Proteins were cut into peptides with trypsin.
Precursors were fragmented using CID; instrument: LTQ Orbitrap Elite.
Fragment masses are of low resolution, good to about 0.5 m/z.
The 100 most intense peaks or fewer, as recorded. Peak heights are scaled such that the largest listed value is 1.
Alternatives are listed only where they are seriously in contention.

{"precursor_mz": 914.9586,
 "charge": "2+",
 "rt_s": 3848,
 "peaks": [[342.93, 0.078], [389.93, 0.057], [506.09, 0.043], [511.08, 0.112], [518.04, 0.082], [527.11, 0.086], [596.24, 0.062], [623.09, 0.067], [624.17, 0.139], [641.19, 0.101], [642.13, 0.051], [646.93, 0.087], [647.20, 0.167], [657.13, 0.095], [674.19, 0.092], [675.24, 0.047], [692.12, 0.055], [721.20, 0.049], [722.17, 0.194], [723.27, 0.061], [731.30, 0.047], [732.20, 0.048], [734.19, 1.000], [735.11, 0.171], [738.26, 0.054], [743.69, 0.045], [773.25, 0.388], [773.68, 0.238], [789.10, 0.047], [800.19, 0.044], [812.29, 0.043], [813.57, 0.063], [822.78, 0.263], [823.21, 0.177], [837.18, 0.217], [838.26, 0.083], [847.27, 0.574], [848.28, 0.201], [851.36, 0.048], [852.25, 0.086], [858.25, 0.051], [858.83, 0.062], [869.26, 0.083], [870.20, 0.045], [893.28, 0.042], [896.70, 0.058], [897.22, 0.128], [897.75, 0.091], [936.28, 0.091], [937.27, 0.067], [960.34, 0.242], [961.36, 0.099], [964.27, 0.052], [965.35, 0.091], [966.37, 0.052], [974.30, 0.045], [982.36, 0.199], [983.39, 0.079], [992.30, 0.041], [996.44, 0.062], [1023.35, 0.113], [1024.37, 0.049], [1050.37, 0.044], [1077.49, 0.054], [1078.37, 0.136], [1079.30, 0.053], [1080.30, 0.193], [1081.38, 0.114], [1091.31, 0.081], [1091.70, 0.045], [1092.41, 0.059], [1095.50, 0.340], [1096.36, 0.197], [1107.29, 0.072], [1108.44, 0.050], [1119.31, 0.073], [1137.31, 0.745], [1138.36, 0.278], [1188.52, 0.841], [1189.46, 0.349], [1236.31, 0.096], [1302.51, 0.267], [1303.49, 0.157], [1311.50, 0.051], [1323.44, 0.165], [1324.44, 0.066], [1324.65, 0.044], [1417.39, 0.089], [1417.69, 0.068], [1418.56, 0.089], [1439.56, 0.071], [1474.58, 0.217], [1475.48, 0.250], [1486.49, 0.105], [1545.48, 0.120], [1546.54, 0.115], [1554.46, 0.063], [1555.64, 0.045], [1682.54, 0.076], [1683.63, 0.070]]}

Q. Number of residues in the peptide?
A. Residue count: 18.

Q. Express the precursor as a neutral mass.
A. 1827.903 Da, which is the difference m/z − 1.00728 multiplied by 2.

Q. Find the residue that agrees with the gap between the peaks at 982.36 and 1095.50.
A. With a residue mass of 113.08, leucine or isoleucine (L/I) matches the gap of 113.14.

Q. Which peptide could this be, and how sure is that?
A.
- LAVAGDNPMLLSEQDAGK | 0.99

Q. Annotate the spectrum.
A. 518.04 = y5, 647.20 = y6, 734.19 = y7, 847.27 = y8, 960.34 = y9, 1091.31 = y10, 1188.52 = y11, 1302.51 = y12, 1417.69 = y13, 1474.58 = y14, 1545.48 = y15, 773.25 = y15(2+), 822.78 = y16(2+), 527.11 = b6, 641.19 = b7, 738.26 = b8, 869.26 = b9, 982.36 = b10, 1095.50 = b11, 1311.50 = b13, 1439.56 = b14, 624.17 = b7-NH3, 721.20 = b8-NH3, 851.36 = b9-H2O, 852.25 = b9-NH3, 965.35 = b10-NH3, 1077.49 = b11-H2O, 1078.37 = b11-NH3, 642.13 = b7 13C, 735.11 = y7 13C, 848.28 = y8 13C, 870.20 = b9 13C, 961.36 = y9 13C, 966.37 = b10-NH3 13C, 983.39 = b10 13C, 1079.30 = b11-NH3 13C, 1096.36 = b11 13C, 1189.46 = y11 13C, 1303.49 = y12 13C, 1475.48 = y14 13C, 1546.54 = y15 13C

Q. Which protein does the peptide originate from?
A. Peptidase M29 (A4U53_30925, A0A179BFF3, Rhizobium leguminosarum), residues 107 to 124; the same sequence is also encoded elsewhere (other genes: 10).

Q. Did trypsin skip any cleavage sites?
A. Missed cleavages: none.

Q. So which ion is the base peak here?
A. m/z 734.19 is labelled y7, which refers to the last 7 residues (SEQDAGK), charge 1+.